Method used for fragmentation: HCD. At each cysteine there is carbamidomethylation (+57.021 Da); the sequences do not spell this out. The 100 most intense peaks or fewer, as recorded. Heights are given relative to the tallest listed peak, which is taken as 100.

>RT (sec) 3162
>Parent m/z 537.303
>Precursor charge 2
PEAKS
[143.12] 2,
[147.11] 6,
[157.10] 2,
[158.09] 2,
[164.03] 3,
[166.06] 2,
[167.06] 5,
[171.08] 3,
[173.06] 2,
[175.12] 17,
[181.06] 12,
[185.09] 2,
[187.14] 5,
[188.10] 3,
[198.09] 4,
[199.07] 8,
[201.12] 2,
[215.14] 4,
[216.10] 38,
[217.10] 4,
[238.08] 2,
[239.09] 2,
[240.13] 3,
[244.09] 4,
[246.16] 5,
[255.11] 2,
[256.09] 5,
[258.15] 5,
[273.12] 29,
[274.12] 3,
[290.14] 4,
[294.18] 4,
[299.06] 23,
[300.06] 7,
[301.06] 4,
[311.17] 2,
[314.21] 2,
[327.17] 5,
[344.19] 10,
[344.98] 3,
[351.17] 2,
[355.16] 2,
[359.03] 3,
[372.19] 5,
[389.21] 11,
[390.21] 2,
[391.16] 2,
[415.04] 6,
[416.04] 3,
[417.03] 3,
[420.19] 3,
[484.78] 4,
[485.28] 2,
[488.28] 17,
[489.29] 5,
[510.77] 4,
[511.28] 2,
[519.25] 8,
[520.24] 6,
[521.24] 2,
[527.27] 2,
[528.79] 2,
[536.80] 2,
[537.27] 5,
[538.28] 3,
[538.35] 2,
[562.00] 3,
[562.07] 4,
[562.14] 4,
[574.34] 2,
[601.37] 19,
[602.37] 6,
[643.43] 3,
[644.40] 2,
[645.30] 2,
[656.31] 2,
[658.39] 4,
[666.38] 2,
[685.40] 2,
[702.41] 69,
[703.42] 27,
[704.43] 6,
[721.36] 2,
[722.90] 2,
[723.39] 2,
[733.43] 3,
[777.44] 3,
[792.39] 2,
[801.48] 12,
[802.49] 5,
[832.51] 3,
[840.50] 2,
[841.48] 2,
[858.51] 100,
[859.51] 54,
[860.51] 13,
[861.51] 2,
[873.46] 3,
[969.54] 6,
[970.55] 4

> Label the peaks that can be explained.
  175.12 y1
  290.14 y2
  389.21 y3
  488.28 y4
  601.37 y5
  702.41 y6
  801.48 y7
  858.51 y8
  216.10 b2
  273.12 b3
  372.19 b4
  158.09 y1-NH3
  840.50 y8-H2O
  841.48 y8-NH3
  969.54 y9-NH3
  484.78 y9-H2O^2+
  198.09 b2-H2O
  199.07 b2-NH3
  255.11 b3-H2O
  256.09 b3-NH3
  355.16 b4-NH3
  188.10 a2
  344.19 a4
  528.79 precursor-NH3^2+
  157.10 internal GV
  187.14 internal TL-CO
  201.12 internal VT
  215.14 internal TL
  240.13 internal GVT-H2O
  258.15 internal GVT
  314.21 internal VTL
  217.10 b2 iso1
  274.12 b3 iso1
  390.21 y3 iso1
  485.28 y9-H2O^2+ iso1
  489.29 y4 iso1
  602.37 y5 iso1
  703.42 y6 iso1
  704.43 y6 iso2
  859.51 y8 iso1
  860.51 y8 iso2
  861.51 y8 iso3
  970.55 y9-NH3 iso1

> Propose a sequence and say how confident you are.
SQGVTLVVDR 0.99

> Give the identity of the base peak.
The ion observed at m/z 858.51 is y8. It represents the last 8 residues (GVTLVVDR), charge 1+.